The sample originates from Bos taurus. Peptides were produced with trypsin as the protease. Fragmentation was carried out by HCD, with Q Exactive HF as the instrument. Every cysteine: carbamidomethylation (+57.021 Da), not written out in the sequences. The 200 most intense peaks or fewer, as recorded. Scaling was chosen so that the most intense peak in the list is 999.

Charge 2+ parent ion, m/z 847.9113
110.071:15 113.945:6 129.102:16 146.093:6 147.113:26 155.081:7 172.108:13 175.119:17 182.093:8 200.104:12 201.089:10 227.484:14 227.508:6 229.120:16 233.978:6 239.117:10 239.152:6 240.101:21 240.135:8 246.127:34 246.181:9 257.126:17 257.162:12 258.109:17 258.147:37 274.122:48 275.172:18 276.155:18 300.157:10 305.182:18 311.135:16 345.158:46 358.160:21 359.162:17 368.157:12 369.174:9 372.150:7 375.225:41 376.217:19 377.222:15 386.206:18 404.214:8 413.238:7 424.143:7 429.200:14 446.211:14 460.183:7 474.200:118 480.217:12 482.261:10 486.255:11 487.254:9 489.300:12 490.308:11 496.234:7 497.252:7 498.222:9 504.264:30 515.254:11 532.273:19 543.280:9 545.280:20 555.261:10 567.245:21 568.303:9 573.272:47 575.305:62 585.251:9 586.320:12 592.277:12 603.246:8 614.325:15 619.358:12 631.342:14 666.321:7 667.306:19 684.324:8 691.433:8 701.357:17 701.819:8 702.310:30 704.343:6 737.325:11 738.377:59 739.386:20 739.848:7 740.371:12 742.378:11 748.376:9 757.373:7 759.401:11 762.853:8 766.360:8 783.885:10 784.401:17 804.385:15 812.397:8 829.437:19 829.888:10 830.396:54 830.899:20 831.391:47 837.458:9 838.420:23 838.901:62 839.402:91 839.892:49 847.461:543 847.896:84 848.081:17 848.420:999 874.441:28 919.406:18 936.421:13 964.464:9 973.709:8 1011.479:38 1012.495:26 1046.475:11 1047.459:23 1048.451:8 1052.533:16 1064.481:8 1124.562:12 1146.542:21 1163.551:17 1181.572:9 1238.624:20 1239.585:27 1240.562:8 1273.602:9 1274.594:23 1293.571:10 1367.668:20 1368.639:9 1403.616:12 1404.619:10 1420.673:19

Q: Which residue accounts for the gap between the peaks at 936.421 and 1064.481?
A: The gap comes to 128.060. The residue that fits is glutamine (Q), residue mass 128.059.

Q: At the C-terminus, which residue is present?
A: It is lysine (K).

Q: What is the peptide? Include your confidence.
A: QAQENLHDQVQEQK
Confidence: high

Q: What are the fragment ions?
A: 110.071 -> imm(H), 129.102 -> y1-H2O, 147.113 -> y1, 172.108 -> a2, 182.093 -> b2-H2O, 200.104 -> b2, 257.162 -> y2-H2O, 258.147 -> y2-NH3, 275.172 -> y2, 311.135 -> b3-NH3, 372.150 -> internal QEN, 386.206 -> y3-H2O, 404.214 -> y3, 429.200 -> y7-NH3^2+, 497.252 -> y8-H2O^2+, 515.254 -> y4-NH3, 532.273 -> y4, 573.272 -> b10-H2O^2+, 614.325 -> y5-NH3, 631.342 -> y5, 666.321 -> b6-H2O, 667.306 -> b6-NH3, 684.324 -> b6, 701.819 -> b12-H2O^2+, 702.310 -> b12-NH3^2+, 739.848 -> y12-NH3^2+, 742.378 -> y6-NH3, 748.376 -> y12^2+, 759.401 -> y6, 766.360 -> b13-NH3^2+, 783.885 -> y13^2+, 838.901 -> prec-H2O^2+, 839.402 -> prec-NH3^2+, 874.441 -> y7, 919.406 -> b8-NH3, 936.421 -> b8, 1011.479 -> y8, 1046.475 -> b9-H2O, 1047.459 -> b9-NH3, 1064.481 -> b9, 1124.562 -> y9, 1146.542 -> b10-NH3, 1163.551 -> b10, 1238.624 -> y10, 1273.602 -> b11-H2O, 1274.594 -> b11-NH3, 1367.668 -> y11, 1403.616 -> b12-NH3, 1404.619 -> b12-NH3 M+1, 1420.673 -> b12